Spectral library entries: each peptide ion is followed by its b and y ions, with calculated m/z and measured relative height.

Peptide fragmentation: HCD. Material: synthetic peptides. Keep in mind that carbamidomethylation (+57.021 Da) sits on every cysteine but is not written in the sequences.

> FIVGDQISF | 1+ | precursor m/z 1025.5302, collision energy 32
* m/z: 261.160 rel: 100 ion: b2
* m/z: 660.335 rel: 46 ion: b6
* m/z: 360.228 rel: 26 ion: b3
* m/z: 532.277 rel: 25 ion: b5
* m/z: 253.118 rel: 18 ion: y2
* m/z: 773.419 rel: 14 ion: b7
* m/z: 417.250 rel: 8 ion: b4
* m/z: 765.378 rel: 6 ion: y7
* m/z: 166.086 rel: 4 ion: y1
* m/z: 366.202 rel: 4 ion: y3
* m/z: 494.261 rel: 3 ion: y4
* m/z: 860.451 rel: 3 ion: b8

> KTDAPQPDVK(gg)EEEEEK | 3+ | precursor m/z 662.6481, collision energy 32
* m/z: 673.310 rel: 100 ion: y10++
* m/z: 641.325 rel: 88 ion: b6
* m/z: 792.326 rel: 78 ion: y6
* m/z: 1345.612 rel: 60 ion: y10
* m/z: 1034.464 rel: 54 ion: y7
* m/z: 416.214 rel: 53 ion: b4
* m/z: 853.405 rel: 44 ion: b8
* m/z: 663.283 rel: 35 ion: y5
* m/z: 276.155 rel: 24 ion: y2
* m/z: 517.735 rel: 22 ion: y7++
* m/z: 785.865 rel: 22 ion: y12++
* m/z: 513.267 rel: 21 ion: b5
* m/z: 952.473 rel: 21 ion: b9
* m/z: 1133.532 rel: 21 ion: y8
* m/z: 567.270 rel: 20 ion: y8++
* m/z: 534.241 rel: 19 ion: y4
* m/z: 147.113 rel: 18 ion: y1
* m/z: 1248.559 rel: 13 ion: y9
* m/z: 405.198 rel: 11 ion: y3
* m/z: 345.177 rel: 9 ion: b3
* m/z: 321.166 rel: 7 ion: b6++
* m/z: 662.331 rel: 7 ion: b11++
* m/z: 821.384 rel: 7 ion: y13++
* m/z: 920.416 rel: 6 ion: b15++
* m/z: 230.150 rel: 5 ion: b2
* m/z: 257.137 rel: 5 ion: b5++
* m/z: 929.421 rel: 3 ion: y15++
* m/z: 427.206 rel: 2 ion: b8++
* m/z: 597.809 rel: 2 ion: b10++
* m/z: 624.783 rel: 2 ion: y9++
* m/z: 1570.723 rel: 2 ion: y12
* m/z: 738.378 rel: 1 ion: b7
* m/z: 791.373 rel: 1 ion: b13++
* m/z: 855.894 rel: 1 ion: b14++
* m/z: 878.897 rel: 1 ion: y14++
* m/z: 1194.611 rel: 1 ion: b10

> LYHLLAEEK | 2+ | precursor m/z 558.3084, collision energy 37
* m/z: 414.214 rel: 100 ion: b3
* m/z: 420.235 rel: 83 ion: y7++
* m/z: 589.319 rel: 66 ion: y5
* m/z: 702.403 rel: 65 ion: y6
* m/z: 276.155 rel: 48 ion: y2
* m/z: 147.113 rel: 40 ion: y1
* m/z: 476.235 rel: 40 ion: y4
* m/z: 839.462 rel: 29 ion: y7
* m/z: 420.734 rel: 24 ion: b7++
* m/z: 527.298 rel: 22 ion: b4
* m/z: 405.198 rel: 14 ion: y3
* m/z: 840.461 rel: 12 ion: b7
* m/z: 501.766 rel: 11 ion: y8++
* m/z: 640.382 rel: 8 ion: b5
* m/z: 711.419 rel: 8 ion: b6
* m/z: 277.155 rel: 7 ion: b2
* m/z: 1002.525 rel: 5 ion: y8
* m/z: 485.256 rel: 2 ion: b8++

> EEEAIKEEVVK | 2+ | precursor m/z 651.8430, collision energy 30
* m/z: 731.430 rel: 100 ion: y6
* m/z: 147.113 rel: 86 ion: y1
* m/z: 844.514 rel: 61 ion: y7
* m/z: 522.800 rel: 58 ion: y9++
* m/z: 1044.594 rel: 53 ion: y9
* m/z: 246.181 rel: 51 ion: y2
* m/z: 915.551 rel: 48 ion: y8
* m/z: 259.092 rel: 45 ion: b2
* m/z: 587.322 rel: 38 ion: y10++
* m/z: 459.172 rel: 36 ion: b4
* m/z: 603.335 rel: 36 ion: y5
* m/z: 1057.505 rel: 33 ion: b9
* m/z: 388.135 rel: 23 ion: b3
* m/z: 958.436 rel: 22 ion: b8
* m/z: 458.279 rel: 18 ion: y8++
* m/z: 345.250 rel: 15 ion: y3
* m/z: 474.292 rel: 14 ion: y4
* m/z: 572.256 rel: 14 ion: b5
* m/z: 1156.573 rel: 14 ion: b10
* m/z: 829.394 rel: 10 ion: b7
* m/z: 700.351 rel: 8 ion: b6
* m/z: 422.761 rel: 5 ion: y7++

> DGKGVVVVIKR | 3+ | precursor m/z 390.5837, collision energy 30
* m/z: 515.366 rel: 100 ion: y4
* m/z: 416.298 rel: 86 ion: y3
* m/z: 556.309 rel: 65 ion: b6
* m/z: 457.241 rel: 47 ion: b5
* m/z: 614.435 rel: 39 ion: y5
* m/z: 175.119 rel: 30 ion: y1
* m/z: 303.214 rel: 29 ion: y2
* m/z: 655.377 rel: 25 ion: b7
* m/z: 258.187 rel: 19 ion: y4++
* m/z: 435.300 rel: 14 ion: y8++
* m/z: 307.721 rel: 13 ion: y5++
* m/z: 357.255 rel: 9 ion: y6++
* m/z: 713.503 rel: 9 ion: y6
* m/z: 208.653 rel: 8 ion: y3++
* m/z: 358.172 rel: 6 ion: b4
* m/z: 301.151 rel: 5 ion: b3
* m/z: 499.348 rel: 5 ion: y9++
* m/z: 527.858 rel: 3 ion: y10++
* m/z: 754.446 rel: 3 ion: b8

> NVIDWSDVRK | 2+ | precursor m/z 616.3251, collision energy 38
* m/z: 402.282 rel: 100 ion: y3
* m/z: 790.421 rel: 79 ion: y6
* m/z: 905.448 rel: 75 ion: y7
* m/z: 214.119 rel: 74 ion: b2
* m/z: 1018.532 rel: 66 ion: y8
* m/z: 604.341 rel: 26 ion: y5
* m/z: 327.203 rel: 8 ion: b3
* m/z: 517.309 rel: 8 ion: y4
* m/z: 303.214 rel: 7 ion: y2
* m/z: 395.714 rel: 5 ion: y6++
* m/z: 147.113 rel: 4 ion: y1
* m/z: 453.227 rel: 3 ion: y7++
* m/z: 442.230 rel: 2 ion: b4
* m/z: 509.769 rel: 2 ion: y8++
* m/z: 1117.600 rel: 1 ion: y9

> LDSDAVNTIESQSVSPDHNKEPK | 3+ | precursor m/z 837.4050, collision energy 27
* m/z: 955.466 rel: 100 ion: y17++
* m/z: 1141.548 rel: 58 ion: y21++
* m/z: 1005.000 rel: 47 ion: y18++
* m/z: 1199.062 rel: 31 ion: y22++
* m/z: 229.118 rel: 28 ion: b2
* m/z: 1040.519 rel: 28 ion: y19++
* m/z: 898.445 rel: 25 ion: y16++
* m/z: 791.379 rel: 19 ion: y14++
* m/z: 1098.032 rel: 19 ion: y20++
* m/z: 244.166 rel: 17 ion: y2
* m/z: 847.921 rel: 17 ion: y15++
* m/z: 502.214 rel: 14 ion: b5
* m/z: 1051.517 rel: 11 ion: y9
* m/z: 601.283 rel: 8 ion: b6
* m/z: 431.177 rel: 3 ion: b4
* m/z: 726.857 rel: 3 ion: y13++
* m/z: 964.485 rel: 3 ion: y8

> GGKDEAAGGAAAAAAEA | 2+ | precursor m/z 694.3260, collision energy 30
* m/z: 514.244 rel: 100 ion: b13++
* m/z: 478.725 rel: 93 ion: b12++
* m/z: 1027.480 rel: 50 ion: b13
* m/z: 549.762 rel: 45 ion: b14++
* m/z: 956.443 rel: 45 ion: b12
* m/z: 1098.517 rel: 45 ion: b14
* m/z: 443.207 rel: 43 ion: b11++
* m/z: 629.289 rel: 42 ion: b7
* m/z: 885.406 rel: 40 ion: b11
* m/z: 1169.555 rel: 33 ion: b15
* m/z: 219.098 rel: 30 ion: y2
* m/z: 558.252 rel: 30 ion: b6
* m/z: 814.369 rel: 25 ion: b10
* m/z: 290.135 rel: 23 ion: y3
* m/z: 361.172 rel: 12 ion: y4
* m/z: 686.310 rel: 12 ion: b8
* m/z: 487.215 rel: 10 ion: b5
* m/z: 585.281 rel: 10 ion: b15++
* m/z: 743.332 rel: 10 ion: b9
* m/z: 407.688 rel: 8 ion: b10++
* m/z: 432.209 rel: 7 ion: y5
* m/z: 243.145 rel: 5 ion: b3
* m/z: 358.172 rel: 5 ion: b4
* m/z: 503.246 rel: 5 ion: y6
* m/z: 574.283 rel: 5 ion: y7
* m/z: 649.802 rel: 3 ion: b16++

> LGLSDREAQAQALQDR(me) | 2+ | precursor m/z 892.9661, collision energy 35
* m/z: 650.342 rel: 100 ion: y11++
* m/z: 189.135 rel: 95 ion: y1
* m/z: 1596.798 rel: 48 ion: b15
* m/z: 1143.575 rel: 26 ion: y10
* m/z: 1014.533 rel: 25 ion: y9
* m/z: 815.437 rel: 23 ion: y7
* m/z: 943.496 rel: 23 ion: y8
* m/z: 1169.591 rel: 22 ion: b11
* m/z: 970.495 rel: 17 ion: b9
* m/z: 1041.532 rel: 16 ion: b10
* m/z: 1240.628 rel: 16 ion: b12
* m/z: 642.357 rel: 15 ion: b6
* m/z: 1353.712 rel: 14 ion: b13
* m/z: 616.341 rel: 13 ion: y5
* m/z: 744.400 rel: 12 ion: y6
* m/z: 521.270 rel: 9 ion: b10++
* m/z: 545.304 rel: 9 ion: y4
* m/z: 432.220 rel: 6 ion: y3
* m/z: 585.299 rel: 6 ion: b11++
* m/z: 707.855 rel: 5 ion: y12++
* m/z: 304.162 rel: 4 ion: y2
* m/z: 485.751 rel: 4 ion: b9++
* m/z: 620.818 rel: 4 ion: b12++
* m/z: 771.400 rel: 4 ion: b7
* m/z: 171.113 rel: 3 ion: b2
* m/z: 486.256 rel: 3 ion: b5

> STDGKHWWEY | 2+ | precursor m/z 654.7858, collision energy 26
* m/z: 564.249 rel: 100 ion: b9++
* m/z: 998.448 rel: 66 ion: b8
* m/z: 182.081 rel: 35 ion: y1
* m/z: 812.369 rel: 34 ion: b7
* m/z: 1120.485 rel: 31 ion: y8
* m/z: 499.728 rel: 29 ion: b8++
* m/z: 503.233 rel: 24 ion: y7++
* m/z: 611.270 rel: 21 ion: y9++
* m/z: 189.087 rel: 19 ion: b2
* m/z: 560.746 rel: 18 ion: y8++
* m/z: 1005.458 rel: 14 ion: y7
* m/z: 311.124 rel: 12 ion: y2
* m/z: 497.203 rel: 12 ion: y3
* m/z: 1127.490 rel: 11 ion: b9
* m/z: 626.289 rel: 8 ion: b6
* m/z: 820.341 rel: 8 ion: y5
* m/z: 406.688 rel: 4 ion: b7++
* m/z: 683.282 rel: 4 ion: y4
* m/z: 489.230 rel: 3 ion: b5

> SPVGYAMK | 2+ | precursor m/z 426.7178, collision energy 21
* m/z: 383.202 rel: 100 ion: y7++
* m/z: 569.275 rel: 62 ion: y5
* m/z: 668.344 rel: 58 ion: y6
* m/z: 185.092 rel: 31 ion: b2
* m/z: 284.160 rel: 13 ion: b3
* m/z: 334.675 rel: 10 ion: y6++
* m/z: 147.113 rel: 7 ion: y1
* m/z: 512.254 rel: 6 ion: y4
* m/z: 765.396 rel: 5 ion: y7
* m/z: 278.153 rel: 4 ion: y2
* m/z: 349.190 rel: 3 ion: y3
* m/z: 575.282 rel: 3 ion: b6
* m/z: 706.323 rel: 3 ion: b7
* m/z: 341.182 rel: 2 ion: b4

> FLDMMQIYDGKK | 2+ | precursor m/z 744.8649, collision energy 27
* m/z: 1228.570 rel: 100 ion: y10
* m/z: 376.187 rel: 62 ion: b3
* m/z: 982.503 rel: 53 ion: y8
* m/z: 851.462 rel: 43 ion: y7
* m/z: 614.789 rel: 38 ion: y10++
* m/z: 610.320 rel: 36 ion: y5
* m/z: 261.160 rel: 30 ion: b2
* m/z: 723.404 rel: 30 ion: y6
* m/z: 1113.543 rel: 30 ion: y9
* m/z: 671.331 rel: 26 ion: y11++
* m/z: 332.229 rel: 21 ion: y3
* m/z: 447.256 rel: 15 ion: y4
* m/z: 147.113 rel: 11 ion: y1
* m/z: 507.227 rel: 11 ion: b4
* m/z: 557.275 rel: 11 ion: y9++
* m/z: 638.268 rel: 9 ion: b5
* m/z: 766.326 rel: 9 ion: b6
* m/z: 879.410 rel: 6 ion: b7
* m/z: 491.755 rel: 4 ion: y8++
* m/z: 1341.654 rel: 4 ion: y11
* m/z: 1342.617 rel: 4 ion: b11